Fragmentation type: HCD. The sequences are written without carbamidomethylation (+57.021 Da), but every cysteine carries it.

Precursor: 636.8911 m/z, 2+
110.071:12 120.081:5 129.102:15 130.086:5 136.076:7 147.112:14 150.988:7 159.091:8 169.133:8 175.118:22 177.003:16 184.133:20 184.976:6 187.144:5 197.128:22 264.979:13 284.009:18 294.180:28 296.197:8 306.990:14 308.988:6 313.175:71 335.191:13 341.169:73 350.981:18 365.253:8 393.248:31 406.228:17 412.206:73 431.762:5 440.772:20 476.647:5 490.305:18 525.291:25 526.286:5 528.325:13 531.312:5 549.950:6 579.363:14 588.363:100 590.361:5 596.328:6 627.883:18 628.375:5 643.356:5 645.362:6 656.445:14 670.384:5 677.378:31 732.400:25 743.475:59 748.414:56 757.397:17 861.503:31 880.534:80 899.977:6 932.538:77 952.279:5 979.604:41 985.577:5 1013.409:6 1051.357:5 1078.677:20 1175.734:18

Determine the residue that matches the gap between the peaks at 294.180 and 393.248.
A gap of 99.068 fits valine (V), residue mass 99.068.

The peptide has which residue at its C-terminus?
R (arginine).

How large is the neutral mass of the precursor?
M = (m/z − 1.00728) × 2 = 1271.768 Da.

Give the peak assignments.
588.36 y11 2+ | 880.53 y8 | 743.48 y7 | 979.60 y9 | 393.25 b4 | 294.18 b3 | 175.12 y1 | 1078.68 y10 | 440.77 y8 2+ | 627.88 parent-H2O 2+ | 1175.73 y11 | 490.31 y9 2+ | 579.36 y11-H2O 2+ | 656.45 y6 | 110.07 imm H | 296.20 int PVV | 365.25 a4 | 431.76 y8-H2O 2+ | 628.38 parent-NH3 2+ | 985.58 b10

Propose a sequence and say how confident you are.
PPVVHSALLALR
Confidence in the match: confident
Next best: n/a

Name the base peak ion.
The ion at m/z 588.363 is y11 2+, corresponding to the last 11 residues (PVVHSALLALR), charge 2+.

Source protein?
Armadillo repeat-containing protein 1 (ARMC1, Q9NVT9), residues 53 to 64.

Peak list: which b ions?
b3, b4 and b10.

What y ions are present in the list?
y1, y6, y7, y8, y9, y10 and y11.